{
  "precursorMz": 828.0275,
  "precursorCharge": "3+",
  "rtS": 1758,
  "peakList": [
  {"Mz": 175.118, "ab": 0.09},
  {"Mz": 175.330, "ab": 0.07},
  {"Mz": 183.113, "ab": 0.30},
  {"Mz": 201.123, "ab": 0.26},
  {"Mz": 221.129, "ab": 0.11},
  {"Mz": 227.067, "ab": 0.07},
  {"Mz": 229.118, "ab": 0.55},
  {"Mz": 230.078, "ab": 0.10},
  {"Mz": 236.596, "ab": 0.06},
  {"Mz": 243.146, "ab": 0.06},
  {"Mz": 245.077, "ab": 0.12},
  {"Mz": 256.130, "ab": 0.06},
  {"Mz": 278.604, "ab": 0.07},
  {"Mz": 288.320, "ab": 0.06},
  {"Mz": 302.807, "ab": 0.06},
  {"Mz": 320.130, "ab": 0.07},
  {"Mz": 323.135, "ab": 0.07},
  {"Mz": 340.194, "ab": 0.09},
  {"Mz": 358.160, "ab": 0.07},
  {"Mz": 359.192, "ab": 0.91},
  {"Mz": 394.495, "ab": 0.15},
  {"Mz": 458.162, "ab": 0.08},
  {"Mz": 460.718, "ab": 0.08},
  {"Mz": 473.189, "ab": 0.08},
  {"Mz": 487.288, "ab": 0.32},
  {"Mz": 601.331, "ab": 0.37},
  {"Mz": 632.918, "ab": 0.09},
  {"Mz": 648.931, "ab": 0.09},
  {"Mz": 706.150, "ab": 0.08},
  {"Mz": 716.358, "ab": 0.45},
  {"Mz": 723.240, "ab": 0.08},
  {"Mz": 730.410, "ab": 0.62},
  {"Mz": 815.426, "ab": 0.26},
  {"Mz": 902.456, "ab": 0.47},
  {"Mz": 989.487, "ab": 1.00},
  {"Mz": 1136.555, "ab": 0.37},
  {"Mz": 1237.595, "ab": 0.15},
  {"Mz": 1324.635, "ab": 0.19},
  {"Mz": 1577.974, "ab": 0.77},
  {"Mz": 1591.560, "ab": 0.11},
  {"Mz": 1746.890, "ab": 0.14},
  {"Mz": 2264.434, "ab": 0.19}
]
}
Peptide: LDEDNNNNDNSTFSSVDNKPDK (prob. 99%)
PTMs: none
Precursor error: +3.2 ppm
From protein: Disulfide oxidoreductase, putative (A0A3Q0KMX7)
Species: Schistosoma mansoni
Order taken from the database: L1-D2, N5-N10, P20-K22
What each peak is:
359.19,y3
487.29,y4
601.33,y5
716.36,y6
815.43,y7
902.46,y8
989.49,y9
1136.56,y10
1237.60,y11
1324.64,y12
229.12,b2
358.16,b3
473.19,b4
201.12,a2
227.07,internal DE-H2O
230.08,internal DN
243.15,internal NK
245.08,internal DE
458.16,internal DNNN

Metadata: Biological source: Schistosoma mansoni. Conditions of this sample: material: esophageal fragment; time: adult, 45 days after mouse infection. Proteolysis was carried out with trypsin.